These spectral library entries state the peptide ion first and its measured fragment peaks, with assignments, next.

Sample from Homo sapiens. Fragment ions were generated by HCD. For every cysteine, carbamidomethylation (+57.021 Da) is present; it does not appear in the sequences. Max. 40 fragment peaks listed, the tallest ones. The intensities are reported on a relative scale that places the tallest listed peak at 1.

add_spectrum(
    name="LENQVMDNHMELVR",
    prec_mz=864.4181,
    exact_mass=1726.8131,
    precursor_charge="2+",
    ions=[(110.072, 0.113, "imm(H)"), (116.072, 0.054), (130.901, 0.056), (132.077, 0.098), (175.120, 0.156, "y1"), (226.083, 0.122), (242.732, 0.077), (243.109, 0.448, "NQ internal"), (243.135, 0.378, "b2"), (357.178, 0.117, "b3"), (374.206, 0.137), (387.274, 0.142, "y3"), (485.238, 0.132, "b4"), (635.308, 0.103), (647.354, 0.125, "y5"), (686.346, 0.100), (735.845, 0.119), (743.349, 0.343, "y12 2+"), (839.530, 0.120), (855.908, 0.135, "parent-NH3 2+"), (898.468, 0.385, "y7"), (1013.487, 0.446, "y8"), (1144.531, 1.000, "y9"), (1243.595, 0.528, "y10")]
)
Match confidence: very high

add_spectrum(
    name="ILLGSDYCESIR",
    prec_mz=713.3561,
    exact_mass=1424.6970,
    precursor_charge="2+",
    ions=[(129.102, 0.083), (136.076, 0.106, "imm(Y)"), (143.118, 0.049, "LG-CO internal"), (147.113, 0.068), (171.113, 0.062, "LG internal"), (175.119, 0.201, "y1"), (198.124, 0.028), (199.181, 0.918, "a2"), (201.124, 0.028, "SI internal"), (213.087, 0.040), (226.119, 0.196), (227.175, 0.645, "b2"), (240.134, 0.044, "LGS-H2O internal"), (258.145, 0.075, "LGS internal"), (260.197, 0.033), (276.155, 0.177), (284.197, 0.029, "LLG internal"), (342.129, 0.140), (360.139, 0.039), (373.171, 0.043, "LGSD internal"), (375.235, 0.128, "y3"), (391.182, 0.067), (438.197, 0.039), (470.225, 0.059), (488.235, 1.000), (504.276, 0.084, "y4"), (534.722, 0.028, "y9-H2O 2+"), (567.239, 0.055), (598.281, 0.050), (599.266, 0.053), (664.309, 0.186, "y5"), (678.310, 0.046), (827.372, 0.444, "y6"), (942.399, 0.189, "y7"), (1029.430, 0.226, "y8"), (1068.443, 0.095, "y9-H2O"), (1086.452, 0.974, "y9"), (1181.528, 0.057, "y10-H2O"), (1199.536, 0.804, "y10"), (1312.618, 0.089, "y11")]
)
Match confidence: very high

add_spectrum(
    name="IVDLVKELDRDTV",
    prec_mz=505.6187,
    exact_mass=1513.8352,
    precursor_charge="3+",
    ions=[(110.071, 0.050), (120.081, 0.127), (129.102, 0.707), (130.065, 0.134), (133.086, 0.158), (136.075, 0.074), (147.113, 0.052), (159.092, 0.055), (170.060, 0.127), (175.119, 0.079), (177.112, 0.071), (185.165, 1.000, "a2"), (201.123, 0.391, "y2-H2O"), (213.159, 0.217, "b2"), (215.102, 0.093, "VD internal"), (228.170, 0.114, "VK internal"), (229.118, 0.465, "DL internal"), (328.186, 0.374, "b3"), (479.748, 0.069, "y8-NH3 2+"), (488.259, 0.287, "y8 2+"), (490.261, 0.121, "y4"), (537.793, 0.138, "y9 2+"), (542.786, 0.050), (594.333, 0.081, "y10 2+"), (602.315, 0.065), (605.290, 0.126, "y5"), (625.334, 0.057), (643.344, 0.054), (651.847, 0.455, "y11 2+"), (701.383, 0.320, "y12 2+"), (718.372, 0.278, "y6"), (745.416, 0.070), (768.335, 0.051), (789.440, 0.078), (829.402, 0.074, "y7-H2O"), (833.472, 0.060), (847.413, 0.584, "y7"), (877.498, 0.053), (975.509, 0.522, "y8"), (1074.581, 0.122, "y9")]
)
Match confidence: very high